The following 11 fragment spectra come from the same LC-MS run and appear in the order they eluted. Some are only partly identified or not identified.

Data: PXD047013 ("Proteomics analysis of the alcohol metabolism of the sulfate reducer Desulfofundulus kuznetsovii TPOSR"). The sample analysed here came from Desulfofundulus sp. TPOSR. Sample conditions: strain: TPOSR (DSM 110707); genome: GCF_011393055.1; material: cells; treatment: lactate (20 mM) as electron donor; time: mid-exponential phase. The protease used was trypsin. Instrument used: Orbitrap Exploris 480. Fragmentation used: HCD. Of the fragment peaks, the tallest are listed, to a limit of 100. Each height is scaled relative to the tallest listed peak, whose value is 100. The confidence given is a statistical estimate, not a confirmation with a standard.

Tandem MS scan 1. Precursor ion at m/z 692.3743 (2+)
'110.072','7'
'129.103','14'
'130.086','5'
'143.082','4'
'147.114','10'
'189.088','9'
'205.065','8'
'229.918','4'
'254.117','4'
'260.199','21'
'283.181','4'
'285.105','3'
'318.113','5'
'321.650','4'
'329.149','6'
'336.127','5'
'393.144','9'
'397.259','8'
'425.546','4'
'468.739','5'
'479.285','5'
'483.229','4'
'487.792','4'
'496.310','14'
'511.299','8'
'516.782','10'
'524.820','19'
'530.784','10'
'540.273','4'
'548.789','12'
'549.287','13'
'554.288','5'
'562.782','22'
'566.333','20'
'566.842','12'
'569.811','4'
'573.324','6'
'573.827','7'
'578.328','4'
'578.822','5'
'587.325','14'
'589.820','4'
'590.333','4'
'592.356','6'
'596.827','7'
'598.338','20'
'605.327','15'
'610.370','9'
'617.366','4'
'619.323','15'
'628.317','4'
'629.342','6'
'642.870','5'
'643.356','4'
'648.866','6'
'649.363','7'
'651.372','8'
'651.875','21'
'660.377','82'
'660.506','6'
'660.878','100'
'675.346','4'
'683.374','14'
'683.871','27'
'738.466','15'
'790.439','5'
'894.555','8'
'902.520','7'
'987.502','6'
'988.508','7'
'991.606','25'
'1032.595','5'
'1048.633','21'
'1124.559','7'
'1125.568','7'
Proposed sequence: STM[Oxidation]GPGVKVNHLK, probability 99%
Modified residues: oxidation on M3; Explained intensity: 66%
Annotation: 147.11 -> y1; 260.20 -> y2; 397.26 -> y3; 511.30 -> y4; 610.37 -> y5; 738.47 -> y6; 894.56 -> y8; 991.61 -> y9; 496.31 -> y9++; 1048.63 -> y10; 524.82 -> y10++; 598.34 -> y11++; 648.87 -> y12++; 189.09 -> b2; 336.13 -> b3; 393.14 -> b4; 987.50 -> b10; 1124.56 -> b11; 562.78 -> b11++; 619.32 -> b12++; 129.10 -> y1-H2O; 130.09 -> y1-NH3; 487.79 -> y9-NH3++; 589.82 -> y11-NH3++; 318.11 -> b3-H2O; 329.15 -> b4-CH4SO; 660.38 -> precursor-CH4SO++; 683.37 -> precursor-H2O++; 683.87 -> precursor-NH3++; 110.07 -> imm H; 649.36 -> y12++ isotope; 660.88 -> precursor-CH4SO++ isotope; 988.51 -> b10 isotope; 1125.57 -> b11 isotope

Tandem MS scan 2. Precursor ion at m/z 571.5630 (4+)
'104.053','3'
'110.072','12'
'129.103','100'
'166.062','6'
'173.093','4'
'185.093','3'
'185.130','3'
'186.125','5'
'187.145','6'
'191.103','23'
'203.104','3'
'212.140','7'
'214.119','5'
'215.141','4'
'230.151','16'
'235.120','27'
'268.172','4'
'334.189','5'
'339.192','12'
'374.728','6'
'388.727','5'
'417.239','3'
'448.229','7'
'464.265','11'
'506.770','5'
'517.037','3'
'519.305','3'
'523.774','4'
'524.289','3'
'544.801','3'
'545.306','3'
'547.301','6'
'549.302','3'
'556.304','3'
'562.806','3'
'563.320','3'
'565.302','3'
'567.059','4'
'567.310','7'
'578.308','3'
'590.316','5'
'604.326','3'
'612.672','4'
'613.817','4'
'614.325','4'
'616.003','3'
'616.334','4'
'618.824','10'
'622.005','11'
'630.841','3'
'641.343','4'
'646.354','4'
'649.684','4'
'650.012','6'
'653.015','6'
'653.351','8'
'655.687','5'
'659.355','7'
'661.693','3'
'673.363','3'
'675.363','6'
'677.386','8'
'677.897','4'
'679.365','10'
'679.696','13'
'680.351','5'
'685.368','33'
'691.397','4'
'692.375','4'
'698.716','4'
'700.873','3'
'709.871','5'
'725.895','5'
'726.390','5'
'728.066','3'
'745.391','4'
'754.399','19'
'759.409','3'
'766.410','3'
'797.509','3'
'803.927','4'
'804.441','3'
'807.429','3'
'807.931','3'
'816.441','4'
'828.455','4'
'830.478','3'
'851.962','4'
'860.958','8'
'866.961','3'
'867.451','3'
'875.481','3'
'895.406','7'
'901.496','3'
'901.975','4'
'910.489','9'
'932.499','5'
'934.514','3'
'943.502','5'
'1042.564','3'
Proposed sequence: TKPHVNVGTIGHVDHGKTTLTA, probability 99%
Modified residues: none; Explained intensity: 52%
Annotation: 191.10 -> y2; 691.40 -> y7; 828.46 -> y8; 943.50 -> y9; 1042.56 -> y10; 590.32 -> y11++; 618.82 -> y12++; 675.36 -> y13++; 725.90 -> y14++; 754.40 -> y15++; 803.93 -> y16++; 860.96 -> y17++; 910.49 -> y18++; 653.02 -> y19+++; 685.37 -> y20+++; 728.07 -> y21+++; 230.15 -> b2; 464.27 -> b4; 677.39 -> b6; 339.19 -> b6++; 388.73 -> b7++; 417.24 -> b8++; 934.51 -> b9; 173.09 -> y2-H2O; 745.39 -> y15-H2O++; 851.96 -> y17-H2O++; 901.50 -> y18-H2O++; 901.98 -> y18-NH3++; 212.14 -> b2-H2O; 659.36 -> b6-H2O; 759.41 -> b7-NH3; 816.44 -> b8-NH3; 567.06 -> precursor-H2O++++; 567.31 -> precursor-NH3++++; 185.09 -> TT-H2O internal; 186.13 -> GK internal; 187.15 -> TI-CO internal; 203.10 -> TT internal; 214.12 -> VN internal; 215.14 -> TI internal; 235.12 -> PH internal; 334.19 -> PHV internal; 448.23 -> PHVN internal; 547.30 -> PHVNV internal; 604.33 -> PHVNVG internal; 110.07 -> imm H; 653.35 -> y19+++ isotope

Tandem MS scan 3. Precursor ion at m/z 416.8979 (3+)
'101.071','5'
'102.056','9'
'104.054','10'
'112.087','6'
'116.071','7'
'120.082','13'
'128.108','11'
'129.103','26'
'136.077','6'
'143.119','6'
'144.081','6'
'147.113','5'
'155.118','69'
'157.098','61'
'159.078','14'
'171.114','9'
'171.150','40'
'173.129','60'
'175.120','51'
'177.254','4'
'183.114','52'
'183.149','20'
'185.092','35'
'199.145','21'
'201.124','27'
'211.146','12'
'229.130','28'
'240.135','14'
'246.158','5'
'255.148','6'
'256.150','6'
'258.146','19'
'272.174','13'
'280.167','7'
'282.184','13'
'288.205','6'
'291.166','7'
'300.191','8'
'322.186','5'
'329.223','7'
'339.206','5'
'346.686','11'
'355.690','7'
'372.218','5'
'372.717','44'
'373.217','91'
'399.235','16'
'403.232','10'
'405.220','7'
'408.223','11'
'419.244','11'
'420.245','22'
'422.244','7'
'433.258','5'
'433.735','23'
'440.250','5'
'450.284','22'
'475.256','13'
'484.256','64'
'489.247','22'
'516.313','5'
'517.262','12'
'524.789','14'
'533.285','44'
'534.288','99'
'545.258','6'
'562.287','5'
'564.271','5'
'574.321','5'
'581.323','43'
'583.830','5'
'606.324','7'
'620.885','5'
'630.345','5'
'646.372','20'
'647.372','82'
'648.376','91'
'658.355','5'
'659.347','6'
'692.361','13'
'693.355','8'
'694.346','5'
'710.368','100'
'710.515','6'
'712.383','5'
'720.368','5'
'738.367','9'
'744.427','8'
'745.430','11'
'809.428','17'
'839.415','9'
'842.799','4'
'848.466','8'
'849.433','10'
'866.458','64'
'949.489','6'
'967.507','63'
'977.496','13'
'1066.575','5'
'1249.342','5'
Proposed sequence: TVVT[Dehydrated]GVEMFRK, probability 65%; alternatively T[Dehydrated]VVTGVEMFRK, probability 5%
The site of the modification is ambiguous.
Annotation for the leading candidate: 147.11 -> y1; 450.28 -> y3; 581.32 -> y4; 291.17 -> y4++; 710.37 -> y5; 355.69 -> y5++; 809.43 -> y6; 405.22 -> y6++; 866.46 -> y7; 433.74 -> y7++; 949.49 -> y8; 475.26 -> y8++; 524.79 -> y9++; 574.32 -> y10++; 201.12 -> b2; 300.19 -> b3; 440.25 -> b5; 129.10 -> y1-H2O; 433.26 -> y3-NH3; 692.36 -> y5-H2O; 346.69 -> y5-H2O++; 849.43 -> y7-NH3; 183.11 -> b2-H2O; 282.18 -> b3-H2O; 422.24 -> b5-H2O; 173.13 -> a2; 240.14 -> VT[Dehydrated]G internal; 339.21 -> VVT[Dehydrated]G internal; 102.06 -> imm E; 104.05 -> imm M; 112.09 -> imm R-NH3; 120.08 -> imm F

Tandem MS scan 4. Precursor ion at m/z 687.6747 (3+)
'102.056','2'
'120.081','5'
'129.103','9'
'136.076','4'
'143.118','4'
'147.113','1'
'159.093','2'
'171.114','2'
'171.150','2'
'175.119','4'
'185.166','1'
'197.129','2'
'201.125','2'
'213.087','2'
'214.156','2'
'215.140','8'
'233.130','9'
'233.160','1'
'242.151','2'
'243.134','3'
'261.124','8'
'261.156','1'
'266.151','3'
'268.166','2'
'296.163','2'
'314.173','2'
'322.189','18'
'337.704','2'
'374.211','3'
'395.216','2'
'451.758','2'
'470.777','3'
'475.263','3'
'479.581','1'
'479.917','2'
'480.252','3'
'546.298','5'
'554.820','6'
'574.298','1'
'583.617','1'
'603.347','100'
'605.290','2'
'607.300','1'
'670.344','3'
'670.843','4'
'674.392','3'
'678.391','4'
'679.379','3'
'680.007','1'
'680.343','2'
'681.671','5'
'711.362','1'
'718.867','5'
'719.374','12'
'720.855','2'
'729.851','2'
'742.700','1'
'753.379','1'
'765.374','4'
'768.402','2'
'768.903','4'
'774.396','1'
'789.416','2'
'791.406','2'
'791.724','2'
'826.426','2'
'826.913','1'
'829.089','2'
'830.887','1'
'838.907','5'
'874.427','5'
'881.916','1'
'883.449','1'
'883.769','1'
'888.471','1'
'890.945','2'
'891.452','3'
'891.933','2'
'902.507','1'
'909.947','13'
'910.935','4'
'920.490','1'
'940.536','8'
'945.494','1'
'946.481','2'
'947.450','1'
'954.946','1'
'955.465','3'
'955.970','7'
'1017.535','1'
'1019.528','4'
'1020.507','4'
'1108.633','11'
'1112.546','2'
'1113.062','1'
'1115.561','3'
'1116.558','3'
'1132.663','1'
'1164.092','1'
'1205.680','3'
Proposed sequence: ELAAFAQFGSDLDKATQAR with a sodium ion in place of a proton (+21.982 Da) (unlocalised), probability 90%
Annotation: 175.12 -> y1; 374.21 -> y3; 475.26 -> y4; 546.30 -> y5; 674.39 -> y6; 337.70 -> y6++; 789.42 -> y7; 395.22 -> y7++; 902.51 -> y8; 451.76 -> y8++; 729.85 -> y13++; 765.37 -> y14++; 838.91 -> y15++; 874.43 -> y16++; 909.95 -> y17++; 243.13 -> b2; 314.17 -> b3; 720.86 -> y13-H2O++; 296.16 -> b3-H2O; 102.06 -> a1; 215.14 -> a2; 681.67 -> precursor-H2O+++; 120.08 -> imm F

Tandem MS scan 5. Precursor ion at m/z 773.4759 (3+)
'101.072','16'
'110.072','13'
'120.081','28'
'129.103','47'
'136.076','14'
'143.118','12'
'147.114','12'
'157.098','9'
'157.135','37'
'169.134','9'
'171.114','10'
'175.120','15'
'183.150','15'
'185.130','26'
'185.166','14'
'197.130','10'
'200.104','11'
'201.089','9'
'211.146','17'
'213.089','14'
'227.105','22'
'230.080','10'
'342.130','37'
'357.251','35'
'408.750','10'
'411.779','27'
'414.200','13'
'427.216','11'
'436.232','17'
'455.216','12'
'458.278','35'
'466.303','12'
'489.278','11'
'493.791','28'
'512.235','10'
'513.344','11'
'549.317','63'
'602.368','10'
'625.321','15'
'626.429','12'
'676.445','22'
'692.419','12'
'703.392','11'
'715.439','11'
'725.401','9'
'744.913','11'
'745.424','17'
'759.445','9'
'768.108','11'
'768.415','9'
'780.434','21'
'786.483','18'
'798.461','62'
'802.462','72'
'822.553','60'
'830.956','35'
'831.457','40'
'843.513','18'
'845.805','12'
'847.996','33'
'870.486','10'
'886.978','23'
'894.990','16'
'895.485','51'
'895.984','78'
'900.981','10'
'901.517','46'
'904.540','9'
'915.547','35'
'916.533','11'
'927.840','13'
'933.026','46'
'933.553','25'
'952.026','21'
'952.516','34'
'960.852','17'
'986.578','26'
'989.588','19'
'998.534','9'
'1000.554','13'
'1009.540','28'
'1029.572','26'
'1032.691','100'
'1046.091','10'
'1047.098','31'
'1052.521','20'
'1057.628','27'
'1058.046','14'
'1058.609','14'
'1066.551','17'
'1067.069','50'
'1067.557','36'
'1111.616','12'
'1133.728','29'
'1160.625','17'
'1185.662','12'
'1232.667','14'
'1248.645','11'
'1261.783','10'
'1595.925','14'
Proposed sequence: GVAAHLPGVIAAQTPLPVIGVPIK, probability 99%
Modified residues: none; Explained intensity: 32%
Annotation: 147.11 -> y1; 357.25 -> y3; 513.34 -> y5; 626.43 -> y6; 822.55 -> y8; 411.78 -> y8++; 1032.69 -> y10; 1133.73 -> y11; 1261.78 -> y12; 157.10 -> b2; 436.23 -> b5; 549.32 -> b6; 703.39 -> b8; 802.46 -> b9; 915.55 -> b10; 458.28 -> b10++; 986.58 -> b11; 493.79 -> b11++; 1057.63 -> b12; 1185.66 -> b13; 129.10 -> a2; 466.30 -> PVIGV internal; 101.07 -> imm Q; 110.07 -> imm H

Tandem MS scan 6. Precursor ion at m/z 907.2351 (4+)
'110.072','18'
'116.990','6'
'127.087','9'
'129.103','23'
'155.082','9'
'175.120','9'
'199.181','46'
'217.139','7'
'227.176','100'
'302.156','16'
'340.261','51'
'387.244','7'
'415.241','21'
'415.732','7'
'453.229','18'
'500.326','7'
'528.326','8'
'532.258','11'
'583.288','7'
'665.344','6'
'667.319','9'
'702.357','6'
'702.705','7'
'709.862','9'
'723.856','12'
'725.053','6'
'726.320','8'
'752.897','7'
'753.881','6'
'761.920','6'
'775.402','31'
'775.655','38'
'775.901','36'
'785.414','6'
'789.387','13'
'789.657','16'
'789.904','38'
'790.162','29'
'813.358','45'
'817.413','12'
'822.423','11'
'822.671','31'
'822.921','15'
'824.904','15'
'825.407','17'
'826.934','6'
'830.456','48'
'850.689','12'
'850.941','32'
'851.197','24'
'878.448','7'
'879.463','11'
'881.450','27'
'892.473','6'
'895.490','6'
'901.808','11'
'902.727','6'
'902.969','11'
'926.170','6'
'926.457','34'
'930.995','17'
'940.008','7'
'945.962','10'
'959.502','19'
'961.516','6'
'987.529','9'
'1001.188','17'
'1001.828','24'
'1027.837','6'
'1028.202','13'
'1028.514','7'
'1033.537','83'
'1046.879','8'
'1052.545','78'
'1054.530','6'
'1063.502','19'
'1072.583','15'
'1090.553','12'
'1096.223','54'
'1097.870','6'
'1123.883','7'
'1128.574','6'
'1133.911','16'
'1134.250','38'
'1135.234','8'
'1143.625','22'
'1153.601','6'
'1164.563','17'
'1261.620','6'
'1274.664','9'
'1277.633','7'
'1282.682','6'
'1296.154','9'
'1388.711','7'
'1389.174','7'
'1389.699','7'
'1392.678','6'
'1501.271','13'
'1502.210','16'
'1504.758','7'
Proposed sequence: none found

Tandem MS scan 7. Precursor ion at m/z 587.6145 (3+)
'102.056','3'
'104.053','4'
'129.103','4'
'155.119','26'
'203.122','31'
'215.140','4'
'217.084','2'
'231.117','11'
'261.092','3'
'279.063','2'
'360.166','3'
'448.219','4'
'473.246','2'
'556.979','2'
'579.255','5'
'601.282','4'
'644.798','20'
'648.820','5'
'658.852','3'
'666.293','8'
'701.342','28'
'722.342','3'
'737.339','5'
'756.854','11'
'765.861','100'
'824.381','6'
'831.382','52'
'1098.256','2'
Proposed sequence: VMEISELLSASMGRES + a sodium ion in place of a proton (+21.982 Da) (site open), probability 70%; alternatively VMELSELLSASMGRES and a sodium ion in place of a proton (+21.982 Da), position not fixed by the fragments, probability 15%
Leucine and isoleucine cannot be told apart here.
Annotation for the leading candidate: 448.22 -> y4; 579.26 -> y5; 666.29 -> y6; 737.34 -> y7; 601.28 -> y11++; 644.80 -> y12++; 701.34 -> y13++; 765.86 -> y14++; 831.38 -> y15++; 231.12 -> b2; 473.25 -> b4; 824.38 -> b7; 217.08 -> y2-H2O; 360.17 -> y7-H2O++; 756.85 -> y14-H2O++; 203.12 -> a2; 261.09 -> ME internal; 102.06 -> imm E; 104.05 -> imm M

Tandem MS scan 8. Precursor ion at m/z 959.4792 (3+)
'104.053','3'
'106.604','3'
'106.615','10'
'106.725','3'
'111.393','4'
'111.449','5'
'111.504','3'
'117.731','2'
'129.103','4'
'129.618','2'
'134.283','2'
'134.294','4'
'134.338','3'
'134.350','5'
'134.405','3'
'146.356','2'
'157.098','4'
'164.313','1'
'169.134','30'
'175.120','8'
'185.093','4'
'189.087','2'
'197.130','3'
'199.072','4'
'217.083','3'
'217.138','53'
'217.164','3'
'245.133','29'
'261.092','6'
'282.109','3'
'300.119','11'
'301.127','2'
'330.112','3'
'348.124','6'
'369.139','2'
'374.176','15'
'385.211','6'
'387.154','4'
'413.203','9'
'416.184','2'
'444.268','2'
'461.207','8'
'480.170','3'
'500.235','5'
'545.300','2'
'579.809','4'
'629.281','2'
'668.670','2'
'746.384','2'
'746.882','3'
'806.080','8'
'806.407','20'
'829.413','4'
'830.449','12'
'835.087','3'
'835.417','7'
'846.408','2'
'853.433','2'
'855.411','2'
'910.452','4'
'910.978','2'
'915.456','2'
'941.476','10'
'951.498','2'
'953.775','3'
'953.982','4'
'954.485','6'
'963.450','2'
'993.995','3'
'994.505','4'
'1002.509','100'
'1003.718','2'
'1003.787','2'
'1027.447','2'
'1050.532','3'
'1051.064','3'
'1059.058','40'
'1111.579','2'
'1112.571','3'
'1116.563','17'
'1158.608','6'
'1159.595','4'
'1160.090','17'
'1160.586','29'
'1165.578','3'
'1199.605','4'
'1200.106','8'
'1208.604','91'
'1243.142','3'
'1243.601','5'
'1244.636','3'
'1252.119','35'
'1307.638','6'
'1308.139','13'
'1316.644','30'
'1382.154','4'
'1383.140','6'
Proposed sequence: unidentified

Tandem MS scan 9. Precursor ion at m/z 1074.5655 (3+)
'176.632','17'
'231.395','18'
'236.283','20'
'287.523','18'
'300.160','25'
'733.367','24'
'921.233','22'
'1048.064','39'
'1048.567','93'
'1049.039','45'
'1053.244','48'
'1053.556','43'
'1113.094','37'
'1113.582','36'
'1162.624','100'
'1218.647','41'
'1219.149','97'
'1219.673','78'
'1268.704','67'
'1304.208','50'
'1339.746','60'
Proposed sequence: EGEDIAAVIVEPVAGN[Deamidated]MGVVPPREGFLEGLR, probability 40%
Annotation: 1048.57 -> y20++; 1113.09 -> y21++; 1162.62 -> y22++; 1219.15 -> y23++; 1268.70 -> y24++; 1304.21 -> y25++; 1339.75 -> y26++; 300.16 -> DIA internal

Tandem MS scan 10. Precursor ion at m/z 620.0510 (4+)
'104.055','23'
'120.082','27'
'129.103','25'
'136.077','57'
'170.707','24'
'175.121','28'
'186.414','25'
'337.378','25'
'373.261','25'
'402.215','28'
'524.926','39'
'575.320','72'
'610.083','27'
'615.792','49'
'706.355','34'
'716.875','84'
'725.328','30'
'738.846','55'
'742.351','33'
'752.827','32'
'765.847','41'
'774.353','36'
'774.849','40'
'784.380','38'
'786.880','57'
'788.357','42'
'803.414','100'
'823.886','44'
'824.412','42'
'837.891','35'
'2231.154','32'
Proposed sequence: unknown

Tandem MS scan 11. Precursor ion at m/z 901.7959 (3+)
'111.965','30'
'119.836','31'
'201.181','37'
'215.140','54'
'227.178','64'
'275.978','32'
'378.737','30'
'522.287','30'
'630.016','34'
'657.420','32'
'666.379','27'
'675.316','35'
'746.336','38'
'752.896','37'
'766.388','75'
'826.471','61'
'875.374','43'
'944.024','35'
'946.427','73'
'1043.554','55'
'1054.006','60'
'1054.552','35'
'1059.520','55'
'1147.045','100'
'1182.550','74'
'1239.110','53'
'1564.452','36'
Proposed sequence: ILLAGEGGQGVQSVAEILAEAANEEGR, carrying a sodium ion in place of a proton (+21.982 Da) at an undetermined site, probability 20%; alternatively ILLAGEGGQGVQSVAEIIAEAANEEGR plus a sodium ion in place of a proton (+21.982 Da), site not determined, probability 20%
Leucine and isoleucine cannot be told apart here.
Annotation for the leading candidate: 675.32 -> y6; 746.34 -> y7; 875.37 -> y8; 946.43 -> y9; 1059.52 -> y10; 1054.01 -> y21++; 1147.05 -> y23++; 1182.55 -> y24++; 1239.11 -> y25++; 227.18 -> b2